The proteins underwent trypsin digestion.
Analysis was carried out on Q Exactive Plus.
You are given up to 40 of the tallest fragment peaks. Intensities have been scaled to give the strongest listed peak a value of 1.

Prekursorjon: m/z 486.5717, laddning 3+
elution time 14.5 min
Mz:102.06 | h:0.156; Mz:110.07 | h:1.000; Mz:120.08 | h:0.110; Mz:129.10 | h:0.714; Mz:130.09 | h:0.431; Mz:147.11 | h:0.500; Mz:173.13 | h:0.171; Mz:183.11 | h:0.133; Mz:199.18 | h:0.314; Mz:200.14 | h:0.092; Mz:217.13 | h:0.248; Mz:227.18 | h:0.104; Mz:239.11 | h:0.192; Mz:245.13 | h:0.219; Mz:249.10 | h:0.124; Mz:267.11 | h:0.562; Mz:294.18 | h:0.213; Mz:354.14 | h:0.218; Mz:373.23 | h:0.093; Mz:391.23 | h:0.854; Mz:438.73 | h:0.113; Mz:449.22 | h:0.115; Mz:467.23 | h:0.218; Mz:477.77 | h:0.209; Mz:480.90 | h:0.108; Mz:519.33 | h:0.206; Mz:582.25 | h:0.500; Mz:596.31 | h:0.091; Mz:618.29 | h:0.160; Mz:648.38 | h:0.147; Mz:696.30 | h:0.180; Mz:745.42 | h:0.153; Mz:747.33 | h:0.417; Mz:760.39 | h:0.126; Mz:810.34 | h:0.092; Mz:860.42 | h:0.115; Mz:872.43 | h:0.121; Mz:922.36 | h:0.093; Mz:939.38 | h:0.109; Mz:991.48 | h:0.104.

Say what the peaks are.
147.11 [y1 +K]; 294.18 [y2 +F]; 391.23 [y3 +P]; 519.33 [y4 +K]; 648.38 [y5 +E]; 438.73 [y7^2+ +NN]; 991.48 [y8 +D]; 596.31 [y10^2+ +SL]; 267.11 [b2 +HE]; 354.14 [b3 +S]; 467.23 [b4 +L]; 582.25 [b5 +D]; 696.30 [b6 +N]; 810.34 [b7 +N]; 939.38 [b8 +E]; 129.10 [y1-H2O]; 130.09 [y1-NH3]; 249.10 [b2-H2O]; 449.22 [b4-H2O]; 922.36 [b8-NH3]; 239.11 [a2]; 480.90 [prec-NH3^3+]; 217.13 [int(PF-CO)]; 245.13 [int(PF)]; 102.06 [imm. E]; 110.07 [imm. H]; 120.08 [imm. F]

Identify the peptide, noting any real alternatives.
#1 HESLDNNEKPFK: 0.99

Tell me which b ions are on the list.
b2, b3, b4, b5, b6, b7 and b8.

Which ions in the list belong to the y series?
y1, y2, y3, y4, y5, y7, y8 and y10.

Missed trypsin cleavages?
Zero.

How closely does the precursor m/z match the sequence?
Error -0.9 ppm vs. calculated m/z 486.5722.